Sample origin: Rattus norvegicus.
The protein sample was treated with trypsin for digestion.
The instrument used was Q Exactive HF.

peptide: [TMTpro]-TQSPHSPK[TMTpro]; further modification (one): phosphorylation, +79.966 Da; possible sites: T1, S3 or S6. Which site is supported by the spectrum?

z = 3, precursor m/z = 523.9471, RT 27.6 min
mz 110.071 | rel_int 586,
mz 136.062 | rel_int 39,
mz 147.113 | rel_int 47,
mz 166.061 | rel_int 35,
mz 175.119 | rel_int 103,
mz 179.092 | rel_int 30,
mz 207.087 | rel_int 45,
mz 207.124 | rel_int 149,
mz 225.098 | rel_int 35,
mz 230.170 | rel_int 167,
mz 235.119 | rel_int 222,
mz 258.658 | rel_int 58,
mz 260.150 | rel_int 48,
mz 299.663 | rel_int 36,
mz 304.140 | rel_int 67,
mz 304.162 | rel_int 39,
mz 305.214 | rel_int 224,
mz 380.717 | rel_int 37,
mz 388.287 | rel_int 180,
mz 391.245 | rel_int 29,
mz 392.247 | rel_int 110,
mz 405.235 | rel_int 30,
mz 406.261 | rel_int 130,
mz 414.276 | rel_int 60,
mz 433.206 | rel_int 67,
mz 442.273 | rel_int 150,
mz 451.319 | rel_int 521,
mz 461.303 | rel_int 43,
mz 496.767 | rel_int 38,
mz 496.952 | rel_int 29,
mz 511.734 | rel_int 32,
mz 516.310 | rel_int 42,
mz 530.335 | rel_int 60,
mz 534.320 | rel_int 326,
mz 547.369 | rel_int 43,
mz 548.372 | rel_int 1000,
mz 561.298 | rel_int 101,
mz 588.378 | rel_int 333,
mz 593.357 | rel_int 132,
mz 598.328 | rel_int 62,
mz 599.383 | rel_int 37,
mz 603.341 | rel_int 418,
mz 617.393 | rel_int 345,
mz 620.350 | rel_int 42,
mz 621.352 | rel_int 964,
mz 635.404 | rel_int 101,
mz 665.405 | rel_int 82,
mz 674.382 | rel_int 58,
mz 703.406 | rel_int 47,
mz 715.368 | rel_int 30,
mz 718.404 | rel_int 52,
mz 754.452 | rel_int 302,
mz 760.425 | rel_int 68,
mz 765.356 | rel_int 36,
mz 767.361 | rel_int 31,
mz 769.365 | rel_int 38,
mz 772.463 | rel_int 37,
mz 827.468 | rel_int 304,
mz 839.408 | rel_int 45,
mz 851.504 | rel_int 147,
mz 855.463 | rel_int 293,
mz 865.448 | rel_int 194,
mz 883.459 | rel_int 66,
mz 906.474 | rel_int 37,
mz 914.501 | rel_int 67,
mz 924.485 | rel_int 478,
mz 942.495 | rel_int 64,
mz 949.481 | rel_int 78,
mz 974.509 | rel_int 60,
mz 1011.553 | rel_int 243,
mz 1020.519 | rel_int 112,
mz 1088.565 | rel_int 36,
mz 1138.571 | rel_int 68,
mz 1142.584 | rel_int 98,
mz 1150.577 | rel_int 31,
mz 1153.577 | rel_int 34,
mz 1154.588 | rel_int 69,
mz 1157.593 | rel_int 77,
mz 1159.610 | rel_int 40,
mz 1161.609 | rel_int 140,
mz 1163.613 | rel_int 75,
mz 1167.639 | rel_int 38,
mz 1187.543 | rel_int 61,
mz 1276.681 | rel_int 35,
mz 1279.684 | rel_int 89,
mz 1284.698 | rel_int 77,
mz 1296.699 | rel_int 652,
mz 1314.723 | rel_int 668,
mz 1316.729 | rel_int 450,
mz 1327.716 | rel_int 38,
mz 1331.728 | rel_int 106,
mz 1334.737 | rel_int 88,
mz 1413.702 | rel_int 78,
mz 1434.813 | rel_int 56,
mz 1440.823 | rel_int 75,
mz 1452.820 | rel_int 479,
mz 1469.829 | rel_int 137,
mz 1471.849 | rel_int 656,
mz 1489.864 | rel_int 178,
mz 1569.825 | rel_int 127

S6 carries the modification: [TMTpro]-TQSPHS[Phospho]PK[TMTpro]. Ion evidence (b3 at 621.352, b5 at 855.463 and y5 at 949.481) fits S6, not S3. The ions b2 at 534.320, b3 at 621.352 and b5 at 855.463 fit S6 and not T1.

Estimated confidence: 0.99
Ion assignments:
451.32 → y1
548.37 → y2
715.37 → y3
949.48 → y5
406.26 → b1
534.32 → b2
621.35 → b3
718.40 → b4
855.46 → b5
511.73 → b6^2
617.39 → y3-H3PO4
754.45 → y4-H3PO4
851.50 → y5-H3PO4
516.31 → b2-H2O
603.34 → b3-H2O
924.49 → b6-H3PO4
593.36 → a3
827.47 → a5
1569.83 → parent
110.07 → H immonium
305.21 → tag ion